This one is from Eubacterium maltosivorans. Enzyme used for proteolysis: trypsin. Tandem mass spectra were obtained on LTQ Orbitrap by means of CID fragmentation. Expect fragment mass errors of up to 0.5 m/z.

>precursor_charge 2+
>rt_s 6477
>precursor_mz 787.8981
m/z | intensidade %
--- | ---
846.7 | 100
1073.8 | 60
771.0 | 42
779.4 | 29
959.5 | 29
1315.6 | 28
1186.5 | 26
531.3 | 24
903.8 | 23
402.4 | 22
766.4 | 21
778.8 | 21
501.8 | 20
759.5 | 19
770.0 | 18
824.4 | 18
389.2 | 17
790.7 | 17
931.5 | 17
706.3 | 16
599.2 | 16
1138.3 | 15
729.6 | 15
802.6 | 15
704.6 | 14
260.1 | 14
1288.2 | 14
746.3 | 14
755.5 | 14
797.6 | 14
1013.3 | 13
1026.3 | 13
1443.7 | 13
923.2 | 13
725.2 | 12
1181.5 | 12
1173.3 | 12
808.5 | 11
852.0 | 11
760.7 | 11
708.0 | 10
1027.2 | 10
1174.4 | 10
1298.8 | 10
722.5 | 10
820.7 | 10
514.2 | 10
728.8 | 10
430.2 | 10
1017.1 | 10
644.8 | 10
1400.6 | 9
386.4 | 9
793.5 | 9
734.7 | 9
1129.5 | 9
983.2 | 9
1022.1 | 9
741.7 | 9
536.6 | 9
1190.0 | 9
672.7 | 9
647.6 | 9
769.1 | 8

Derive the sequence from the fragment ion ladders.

The 2+ precursor at m/z 787.8981 corresponds to a neutral mass of 1573.782 Da.

Series: y; read from: C-terminus; start: water plus a proton (19.018):
y? 402.4: +383.4 = a stretch that the mass alone does not identify
y? 531.3: +128.9 = E
y? 759.5: +228.2 = a mass that would fit D + L/I, or E + V, or M + P, or N + N
y? 846.7: +87.2 = S
y? 959.5: +112.8 = L/I
y? 1073.8: +114.3 = N
y? 1186.5: +112.7 = L/I
y? 1315.6: +129.1 = E
y? 1443.7: +128.1 = K/Q
Subtract the last y ion from the whole peptide (MH+): 131.1 = M

b ions: N-terminus first, starting mass one proton (1.007):
b2 260.1: +259.1 = a mass that would fit K/Q + M
b3 389.2: +129.1 = E
b? 729.6: +340.4 = a stretch that the mass alone does not identify
b? 931.5: +201.9 = a mass that would fit A + M, or D + S, or T + T
b? 1400.6: +469.1 = a stretch that the mass alone does not identify
The gap from the last b ion to the whole peptide (MH+, less water) is 156.2, which corresponds to R

b 931.5 plus y 759.5 differs from the neutral mass plus two protons by 115.2 = D
b 931.5 plus y 531.3 differs from the neutral mass plus two protons by 113.0 = L/I
b 1400.6 plus y 402.4 differs from the neutral mass plus two protons by 227.2 = a mass that would fit A + R, or K/Q + V, or L/I + N

Sequence with mass gaps: M(K/Q)ELNLSDLE[227.2]R. L stands for leucine or isoleucine, which have the same mass.

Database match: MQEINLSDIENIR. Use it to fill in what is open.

The gap of 227.2 is NI, calculated 227.127.
Whole peptide: calculated 1573.777 Da, measured 1573.782.

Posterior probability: 99%
Ions assigned: 402.4 -> y3+, 531.3 -> y4+, 759.5 -> y6+, 846.7 -> y7+, 959.5 -> y8+, 1073.8 -> y9+, 1186.5 -> y10+, 1315.6 -> y11+, 1443.7 -> y12+, 722.5 -> y12++, 260.1 -> b2+, 389.2 -> b3+, 729.6 -> b6+, 931.5 -> b8+, 1400.6 -> b12+, 514.2 -> y4-NH3+, 599.2 -> b5-NH3+